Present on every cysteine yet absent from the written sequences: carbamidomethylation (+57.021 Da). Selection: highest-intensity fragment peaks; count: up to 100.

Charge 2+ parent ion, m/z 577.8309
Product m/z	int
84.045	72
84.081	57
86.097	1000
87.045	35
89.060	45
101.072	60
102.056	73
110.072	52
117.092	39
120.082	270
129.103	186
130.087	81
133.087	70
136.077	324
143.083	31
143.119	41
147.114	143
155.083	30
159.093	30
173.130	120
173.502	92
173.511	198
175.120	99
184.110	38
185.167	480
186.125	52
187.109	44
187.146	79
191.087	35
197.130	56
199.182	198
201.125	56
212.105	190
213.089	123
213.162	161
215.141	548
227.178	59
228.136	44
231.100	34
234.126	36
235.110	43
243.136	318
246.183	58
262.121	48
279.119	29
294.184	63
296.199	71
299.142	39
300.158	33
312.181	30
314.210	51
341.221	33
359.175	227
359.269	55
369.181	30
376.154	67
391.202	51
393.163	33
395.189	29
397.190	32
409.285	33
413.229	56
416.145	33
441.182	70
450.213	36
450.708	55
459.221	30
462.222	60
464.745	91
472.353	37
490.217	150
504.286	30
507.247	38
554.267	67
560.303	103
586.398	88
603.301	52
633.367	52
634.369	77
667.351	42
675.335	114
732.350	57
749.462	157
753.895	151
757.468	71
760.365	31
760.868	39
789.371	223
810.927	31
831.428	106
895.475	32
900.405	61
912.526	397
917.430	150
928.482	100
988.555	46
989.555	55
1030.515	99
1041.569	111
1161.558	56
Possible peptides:
#1 LEYYNLLVK - very high, 99%
Chemical formula: C56H87N11O15
Monoisotopic mass: 1153.6383 Da
Error: +7.7 ppm
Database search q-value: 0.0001
Protein: 26S proteasome regulatory subunit RPN5 (RPN5, Q12250)
Location: 218-226
Precursor neutral mass: 1153.647 Da
Marked peaks: 86.10 L/I immonium, 215.14 a2, 912.53 y7, 136.08 Y immonium, 243.14 b2, 129.10 y1-18, 749.46 y6, 147.11 y1, 1041.57 y8, 586.40 y5, 130.09 y1-17, 102.06 E immonium, 84.05 E-18 immonium, 441.18 int(YYN), 554.27 int(YYNL), 246.18 y2, 84.08 K-17 immonium, 359.27 y3, 391.20 int(YNL), 472.35 y4, 341.22 int(NLL), 504.29 int(YNLL)

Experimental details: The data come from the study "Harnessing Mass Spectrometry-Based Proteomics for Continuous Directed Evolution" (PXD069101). Sampled organism(s): Saccharomyces cerevisiae. Sample details: method: nano C18 LC, Orbitrap Fusion DDA, label-free. Enzyme: trypsin. Precursors were fragmented using HCD.